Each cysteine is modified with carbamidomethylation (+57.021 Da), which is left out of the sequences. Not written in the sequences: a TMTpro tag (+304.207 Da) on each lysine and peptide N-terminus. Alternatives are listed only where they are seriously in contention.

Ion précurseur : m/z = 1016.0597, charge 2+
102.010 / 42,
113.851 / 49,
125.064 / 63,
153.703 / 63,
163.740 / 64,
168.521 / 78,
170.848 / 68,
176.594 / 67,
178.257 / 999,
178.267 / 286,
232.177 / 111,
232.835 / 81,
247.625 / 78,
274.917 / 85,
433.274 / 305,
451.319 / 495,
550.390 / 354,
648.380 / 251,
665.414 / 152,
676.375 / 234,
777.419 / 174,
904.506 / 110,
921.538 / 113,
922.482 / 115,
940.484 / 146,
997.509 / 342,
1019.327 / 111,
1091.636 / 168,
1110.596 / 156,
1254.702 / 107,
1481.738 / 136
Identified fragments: 451.319 (y1 +K); 550.390 (y2 +V); 665.414 (y3 +D); 921.538 (y5 +QQ); 1091.636 (y7 +GI); 1254.702 (y8 +Y); 433.274 (b1 +Q); 676.375 (b3 +GW); 777.419 (b4 +T); 940.484 (b5 +Y); 997.509 (b6 +G); 1110.596 (b7 +I); 1481.738 (b10 +QQD); 904.506 (y5-NH3); 922.482 (b5-H2O); 648.380 (a3)
Sequences that fit:
1. QGWTYGIQQDVK, 0.99
Theoretical neutral mass: 2030.1082 Da | Mass error: -1.7 ppm | Explained intensity: 60% | Bond coverage: 9 of 11 | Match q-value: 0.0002 | From protein: Ryanodine receptor 2 (Ryr2, E9Q401) | Taxon: Mus musculus | Precursor neutral mass: 2030.105 Da | Order not fixed by the main ion series: G2-W3

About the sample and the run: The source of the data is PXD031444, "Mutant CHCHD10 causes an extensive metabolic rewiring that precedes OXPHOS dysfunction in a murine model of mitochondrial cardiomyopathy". Species sampled: Mus musculus. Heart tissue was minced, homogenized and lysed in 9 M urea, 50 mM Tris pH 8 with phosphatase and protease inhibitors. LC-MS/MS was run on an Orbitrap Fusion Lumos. Experimental condition: material: heart. The proteins were cleaved with trypsin. Instrument used: Orbitrap Fusion Lumos. Fragmentation used: HCD.